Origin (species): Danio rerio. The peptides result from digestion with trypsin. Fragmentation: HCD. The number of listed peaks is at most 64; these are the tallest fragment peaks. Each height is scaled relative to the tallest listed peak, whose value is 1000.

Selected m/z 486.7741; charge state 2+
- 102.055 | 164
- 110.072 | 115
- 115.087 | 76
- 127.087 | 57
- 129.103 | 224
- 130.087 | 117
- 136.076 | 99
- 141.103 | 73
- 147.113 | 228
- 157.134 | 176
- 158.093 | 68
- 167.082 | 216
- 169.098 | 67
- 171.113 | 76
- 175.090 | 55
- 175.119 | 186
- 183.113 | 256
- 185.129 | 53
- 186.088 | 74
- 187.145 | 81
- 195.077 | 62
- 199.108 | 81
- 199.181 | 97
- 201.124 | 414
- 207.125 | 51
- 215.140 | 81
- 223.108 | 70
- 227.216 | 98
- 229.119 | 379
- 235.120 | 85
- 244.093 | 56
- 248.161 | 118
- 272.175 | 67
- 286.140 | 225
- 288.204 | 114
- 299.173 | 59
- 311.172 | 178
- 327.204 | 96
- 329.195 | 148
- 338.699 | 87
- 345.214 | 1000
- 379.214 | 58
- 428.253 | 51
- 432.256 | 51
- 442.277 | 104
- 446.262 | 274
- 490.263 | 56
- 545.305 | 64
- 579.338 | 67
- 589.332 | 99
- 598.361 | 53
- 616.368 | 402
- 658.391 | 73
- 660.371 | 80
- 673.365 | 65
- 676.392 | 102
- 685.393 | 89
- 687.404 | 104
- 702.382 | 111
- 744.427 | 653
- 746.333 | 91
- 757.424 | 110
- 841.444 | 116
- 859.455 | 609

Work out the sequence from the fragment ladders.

Precursor record: m/z 486.7741 | charge 2+ | neutral mass 971.534 Da.

y-ion ladder, read starting at the C-terminus, from H2O plus a proton (19.018):
y1 147.113: +128.095 = K
y2 248.161: +101.048 = T
y3 345.214: +97.053 = P
y4 446.262: +101.048 = T
y6 616.368: +170.106 = maybe A + V, or G + L/I; order not shown
y7 687.404: +71.036 = A
y8 744.427: +57.023 = G
y9 859.455: +115.028 = D
What is left from the last y ion to MH+: 113.09 = L/I

b series, N-terminal end first, starting from the mass of a proton (1.007):
b2 229.119: +228.112 = maybe D + L/I, or E + V, or M + P; order not shown
b3 286.140: +57.021 = G

Putting the steps together: LDGA[gap 170.106]TPTK. This is not a full sequence. Each L may be isoleucine.

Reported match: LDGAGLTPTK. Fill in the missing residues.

- GL: calculated 170.106, observed 170.106
The peptide's calculated mass is 971.529 Da.

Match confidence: 0.99
Marked peaks: y3 (345.214); y8 (744.427); y9 (859.455); a2 (201.124); y6 (616.368); b2 (229.119); y4 (446.262); y1 (147.113); b3 (286.140); y1-18 (129.103); y2 (248.161); y1-17 (130.087); y9-18 (841.444); y7 (687.404); y3-18 (327.204); internal TP (199.108); internal LT-28 (187.145); internal LT (215.140); internal GL (171.113); internal GAG (186.088); internal GAGL (299.173); internal DGA (244.093); y6-18 (598.361); y4-18 (428.253)